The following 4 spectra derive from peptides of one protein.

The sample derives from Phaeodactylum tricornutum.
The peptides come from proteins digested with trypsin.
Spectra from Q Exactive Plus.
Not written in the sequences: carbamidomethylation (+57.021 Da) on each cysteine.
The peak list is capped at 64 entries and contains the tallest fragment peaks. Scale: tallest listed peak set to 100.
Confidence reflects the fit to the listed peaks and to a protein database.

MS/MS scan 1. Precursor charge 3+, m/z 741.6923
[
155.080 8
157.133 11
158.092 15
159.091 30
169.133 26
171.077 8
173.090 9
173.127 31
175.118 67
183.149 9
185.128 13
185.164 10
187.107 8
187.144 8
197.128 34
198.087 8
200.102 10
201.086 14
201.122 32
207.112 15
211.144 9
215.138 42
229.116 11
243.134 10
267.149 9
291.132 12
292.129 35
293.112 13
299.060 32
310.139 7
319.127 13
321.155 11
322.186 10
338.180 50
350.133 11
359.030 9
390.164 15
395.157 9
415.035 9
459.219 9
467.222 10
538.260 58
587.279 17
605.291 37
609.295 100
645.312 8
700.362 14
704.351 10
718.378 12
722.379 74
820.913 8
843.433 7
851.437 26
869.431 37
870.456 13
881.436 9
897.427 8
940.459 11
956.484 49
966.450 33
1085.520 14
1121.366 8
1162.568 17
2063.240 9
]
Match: EIYQAIYEGAESFLAAEYR (secure, 99%)
What each peak is:
157.133,AI-CO internal
158.092,y1-NH3
173.090,AE-CO internal
175.118,y1
185.128,AI internal
200.102,QA internal
201.086,AE internal
215.138,a2
243.134,b2
292.129,YQ internal
293.112,YE internal
321.155,y2-NH3
338.180,y2
350.133,YEG internal
467.222,y3
538.260,y4
587.279,b5-H2O
605.291,b5
609.295,y5
700.362,b6-H2O
718.378,b6
722.379,y6
851.437,y7-H2O
881.436,b7
956.484,y8
1085.520,y9

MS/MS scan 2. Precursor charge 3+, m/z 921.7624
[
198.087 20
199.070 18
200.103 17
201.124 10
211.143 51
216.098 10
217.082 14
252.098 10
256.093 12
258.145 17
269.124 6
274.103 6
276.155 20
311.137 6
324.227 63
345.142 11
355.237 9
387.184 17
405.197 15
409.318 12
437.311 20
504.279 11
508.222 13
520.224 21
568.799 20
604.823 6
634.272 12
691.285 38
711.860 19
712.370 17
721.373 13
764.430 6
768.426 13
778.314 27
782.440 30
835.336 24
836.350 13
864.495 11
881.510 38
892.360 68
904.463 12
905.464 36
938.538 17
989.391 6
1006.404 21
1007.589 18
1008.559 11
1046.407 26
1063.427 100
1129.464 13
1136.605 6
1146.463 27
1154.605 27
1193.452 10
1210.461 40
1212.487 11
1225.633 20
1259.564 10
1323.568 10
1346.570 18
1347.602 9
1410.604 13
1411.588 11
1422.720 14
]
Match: IPIISNSGVGSEAQSLM[Oxidation]GNGGSGNDEEK (secure, 99%)
What each peak is:
198.087,QS-H2O internal
199.070,SE-H2O internal
200.103,AQ internal
201.124,IS internal
211.143,b2
216.098,QS internal
217.082,SE internal
252.098,y4-NH3++
256.093,GSE-H2O internal
258.145,y2-H2O
274.103,GSE internal
276.155,y2
324.227,b3
345.142,GSEA internal
387.184,y3-H2O
405.197,y3
409.318,a4
437.311,b4
520.224,y4
634.272,y5
691.285,y6
764.430,b8-H2O
778.314,y7
782.440,b8
835.336,y8
881.510,b9
892.360,y9
938.538,b10
989.391,y10-NH3
1006.404,y10
1046.407,y11-NH3
1063.427,y11
1136.605,b12-H2O
1146.463,y12-CH4SO
1154.605,b12
1193.452,y12-NH3
1210.461,y12
1225.633,b13
1346.570,y14-CH4SO
1422.720,b15-H2O

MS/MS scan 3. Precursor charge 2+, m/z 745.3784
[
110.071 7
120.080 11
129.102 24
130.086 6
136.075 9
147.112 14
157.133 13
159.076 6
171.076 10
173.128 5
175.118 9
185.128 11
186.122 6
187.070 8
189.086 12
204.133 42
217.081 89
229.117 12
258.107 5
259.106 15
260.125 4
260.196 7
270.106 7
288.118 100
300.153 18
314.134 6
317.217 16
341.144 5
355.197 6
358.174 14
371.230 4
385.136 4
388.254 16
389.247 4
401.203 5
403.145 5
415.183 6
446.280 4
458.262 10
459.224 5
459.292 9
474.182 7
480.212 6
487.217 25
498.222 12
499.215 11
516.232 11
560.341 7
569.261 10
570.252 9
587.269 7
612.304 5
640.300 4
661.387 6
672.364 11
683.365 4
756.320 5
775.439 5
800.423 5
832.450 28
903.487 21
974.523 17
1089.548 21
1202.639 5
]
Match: TDALDAAGNTTAAIGK (secure, 99%)
What each peak is:
129.102,y1-H2O
130.086,y1-NH3
147.112,y1
157.133,AL-CO internal
159.076,DA-CO internal
185.128,AL internal
186.122,y2-H2O
187.070,DA internal
189.086,a2
204.133,y2
217.081,b2
229.117,LD internal
258.107,DAA internal
260.125,a3
270.106,b3-H2O
288.118,b3
300.153,DAL internal
317.217,y3
371.230,y4-NH3
388.254,y4
401.203,b4
415.183,DALD internal
459.292,y5
498.222,b5-H2O
516.232,b5
560.341,y6
569.261,b6-H2O
587.269,b6
640.300,b7-H2O
661.387,y7
832.450,y9
903.487,y10
974.523,y11
1089.548,y12
1202.639,y13

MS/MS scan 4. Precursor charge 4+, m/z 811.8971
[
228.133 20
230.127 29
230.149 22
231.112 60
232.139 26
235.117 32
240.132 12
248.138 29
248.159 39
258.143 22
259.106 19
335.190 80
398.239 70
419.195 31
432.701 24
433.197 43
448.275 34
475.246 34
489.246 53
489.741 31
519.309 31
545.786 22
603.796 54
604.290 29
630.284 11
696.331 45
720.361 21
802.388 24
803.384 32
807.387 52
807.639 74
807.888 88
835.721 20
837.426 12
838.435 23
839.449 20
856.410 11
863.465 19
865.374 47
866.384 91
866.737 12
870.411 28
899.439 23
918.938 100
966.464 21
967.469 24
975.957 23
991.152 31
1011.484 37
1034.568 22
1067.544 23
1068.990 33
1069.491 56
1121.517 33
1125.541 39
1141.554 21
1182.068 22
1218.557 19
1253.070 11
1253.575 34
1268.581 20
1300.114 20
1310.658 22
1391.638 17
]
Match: QFDEKPHLLDANPTERPDYDACIAISTK (secure, 99%)
What each peak is:
230.149,y2-H2O
235.117,PH internal
240.132,EK-H2O internal
248.138,a2
248.159,y2
258.143,EK internal
259.106,b2-NH3
335.190,y3
432.701,b7-H2O++
433.197,b7-NH3++
448.275,y4
489.246,b8-H2O++
489.741,y9++
519.309,y5
545.786,b9-H2O++
603.796,b10-NH3++
630.284,b5-H2O
696.331,b12-NH3++
807.387,parent-H2O++++
807.639,parent-NH3++++
807.888,parent-NH3++++ iso1
863.465,y8
865.374,b7-NH3
870.411,y15++
918.938,y16++
975.957,y17++
1011.484,y18++
1068.990,y19++
1069.491,y19++ iso1
1125.541,y20++
1141.554,y10
1182.068,y21++
1218.557,b21-NH3++
1391.638,b12-NH3

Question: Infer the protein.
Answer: H(+)-exporting diphosphatase (PHATR_21183, B5Y460).

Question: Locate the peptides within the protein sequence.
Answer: IPIISNSGVGSEAQSLMGNGGSGNDEEK (31-58), EIYQAIYEGAESFLAAEYR (64-82), TDALDAAGNTTAAIGK (500-515), QFDEKPHLLDANPTERPDYDACIAISTK (593-620).

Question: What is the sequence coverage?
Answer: Covered residues: 91/750 (12%).